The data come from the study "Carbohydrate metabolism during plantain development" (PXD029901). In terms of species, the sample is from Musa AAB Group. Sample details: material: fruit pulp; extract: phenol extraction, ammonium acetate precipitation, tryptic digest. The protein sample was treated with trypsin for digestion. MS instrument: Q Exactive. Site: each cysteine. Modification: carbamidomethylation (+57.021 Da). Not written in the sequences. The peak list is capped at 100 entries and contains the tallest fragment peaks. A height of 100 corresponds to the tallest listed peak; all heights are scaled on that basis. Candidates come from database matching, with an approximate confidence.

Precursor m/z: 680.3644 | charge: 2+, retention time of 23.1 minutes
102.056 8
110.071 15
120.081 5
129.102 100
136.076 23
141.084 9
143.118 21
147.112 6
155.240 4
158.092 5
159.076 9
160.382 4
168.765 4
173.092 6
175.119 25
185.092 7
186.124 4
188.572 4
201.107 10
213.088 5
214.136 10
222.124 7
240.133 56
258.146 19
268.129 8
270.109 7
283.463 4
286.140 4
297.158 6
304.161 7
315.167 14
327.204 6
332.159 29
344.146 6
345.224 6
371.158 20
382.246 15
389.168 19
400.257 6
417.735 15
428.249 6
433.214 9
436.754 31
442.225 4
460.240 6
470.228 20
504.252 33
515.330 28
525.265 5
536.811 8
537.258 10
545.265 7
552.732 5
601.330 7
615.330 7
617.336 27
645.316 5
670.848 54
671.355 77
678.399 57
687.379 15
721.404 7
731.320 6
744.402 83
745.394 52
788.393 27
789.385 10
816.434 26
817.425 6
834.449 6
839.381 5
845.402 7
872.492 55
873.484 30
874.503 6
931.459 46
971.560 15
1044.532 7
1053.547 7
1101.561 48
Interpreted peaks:
m/z 175.119: y1 +R
m/z 433.214: y5
m/z 504.252: y6 +A
m/z 617.336: y7 +I
m/z 745.394: y8 +Q
m/z 816.434: y9 +A
m/z 931.459: y10 +D
m/z 1044.532: y11 +I
m/z 1101.561: y12 +G
m/z 615.330: y13^2 +K
m/z 258.146: b2 +EK
m/z 315.167: b3 +G
m/z 428.249: b4 +I
m/z 158.092: y1-NH3
m/z 240.133: b2-H2O
m/z 297.158: b3-H2O
m/z 525.265: b5-H2O
m/z 102.056: a1
m/z 400.257: a4
m/z 670.848: prec-H2O^2
m/z 286.140: internal-GID
m/z 671.355: prec-H2O^2 iso1
Peptide: EKGIDAQIASGGGR isolated at M+1
Posterior probability: 90%
Alternative assignments: none in contention
Monoisotopic mass: 1357.6950 Da
Cleavages seen: 10 of 13
Observed mass: 1358.714 Da (M+1 peak)
Order not shown by the fragments: S10-G13